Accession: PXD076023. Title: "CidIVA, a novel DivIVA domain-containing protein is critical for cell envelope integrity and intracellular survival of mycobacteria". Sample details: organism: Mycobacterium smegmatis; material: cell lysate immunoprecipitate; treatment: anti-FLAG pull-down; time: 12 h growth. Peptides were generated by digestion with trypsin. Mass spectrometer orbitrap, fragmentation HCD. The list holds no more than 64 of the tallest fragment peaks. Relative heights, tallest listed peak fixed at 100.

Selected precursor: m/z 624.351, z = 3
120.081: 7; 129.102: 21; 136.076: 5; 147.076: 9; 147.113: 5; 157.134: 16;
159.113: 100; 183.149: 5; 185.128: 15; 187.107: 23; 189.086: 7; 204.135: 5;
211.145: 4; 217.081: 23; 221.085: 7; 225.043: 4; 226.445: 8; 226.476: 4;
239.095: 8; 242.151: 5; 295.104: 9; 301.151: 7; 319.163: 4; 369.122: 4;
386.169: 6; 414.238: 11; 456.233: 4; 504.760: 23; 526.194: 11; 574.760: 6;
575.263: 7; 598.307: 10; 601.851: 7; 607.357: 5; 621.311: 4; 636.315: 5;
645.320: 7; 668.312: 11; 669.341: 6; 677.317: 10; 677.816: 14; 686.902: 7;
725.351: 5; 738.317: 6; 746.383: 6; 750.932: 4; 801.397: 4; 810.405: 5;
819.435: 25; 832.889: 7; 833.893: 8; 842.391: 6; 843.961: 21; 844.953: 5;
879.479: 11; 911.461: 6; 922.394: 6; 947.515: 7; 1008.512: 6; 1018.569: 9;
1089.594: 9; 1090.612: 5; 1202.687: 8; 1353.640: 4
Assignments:
607.357,y5
819.435,y7
1018.569,y9
1089.594,y10
1202.687,y11
601.851,y11++
686.902,y13++
750.932,y14++
843.961,y16++
879.479,y17++
185.128,b2
242.151,b3
157.134,a2
386.169,internal AGEQ
645.320,internal PDAYVV
136.076,imm Y
Putative IDs:
1. LAGEQAVLAAKPDAYVVR	confident
PTMs: none; Elemental formula: C84H139N23O25; Calculated mass: 1870.0312 Da; Explained intensity: 25%; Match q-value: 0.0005; Residues whose order the peaks leave open: A6-V7, A10-K11, P12-D13, A14-R18